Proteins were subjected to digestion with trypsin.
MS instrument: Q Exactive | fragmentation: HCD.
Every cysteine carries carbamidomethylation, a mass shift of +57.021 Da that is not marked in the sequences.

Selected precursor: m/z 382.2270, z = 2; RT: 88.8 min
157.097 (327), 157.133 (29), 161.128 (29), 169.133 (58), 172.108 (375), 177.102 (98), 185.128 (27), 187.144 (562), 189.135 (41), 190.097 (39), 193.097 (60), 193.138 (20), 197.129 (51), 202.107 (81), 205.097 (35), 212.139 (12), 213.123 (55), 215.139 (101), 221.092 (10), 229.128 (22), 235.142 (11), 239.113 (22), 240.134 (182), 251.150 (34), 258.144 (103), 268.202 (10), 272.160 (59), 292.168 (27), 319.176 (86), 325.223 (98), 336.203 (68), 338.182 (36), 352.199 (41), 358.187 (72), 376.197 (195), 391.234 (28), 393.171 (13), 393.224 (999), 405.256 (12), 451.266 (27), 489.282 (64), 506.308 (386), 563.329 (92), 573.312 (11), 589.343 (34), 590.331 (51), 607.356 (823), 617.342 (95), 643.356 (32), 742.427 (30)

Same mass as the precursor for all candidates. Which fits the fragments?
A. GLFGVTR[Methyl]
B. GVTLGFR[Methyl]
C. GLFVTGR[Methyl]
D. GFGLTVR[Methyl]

Candidate B. Matches among the b and y ions: 1 for A, 7 for B, 1 for C and 2 for D.

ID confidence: 0.90
Annotation:
157.10,b2
172.11,y1-17
177.10,int. GF-28
187.14,int. TL-28
189.14,y1
197.13,int. TL-18
205.10,int. GF
215.14,int. TL
240.13,b3-18
258.14,b3
272.16,int. TLG
319.18,y2-17
336.20,y2
376.20,y3-17
393.22,y3
489.28,y4-17
506.31,y4
589.34,y5-18
590.33,y5-17
607.36,y5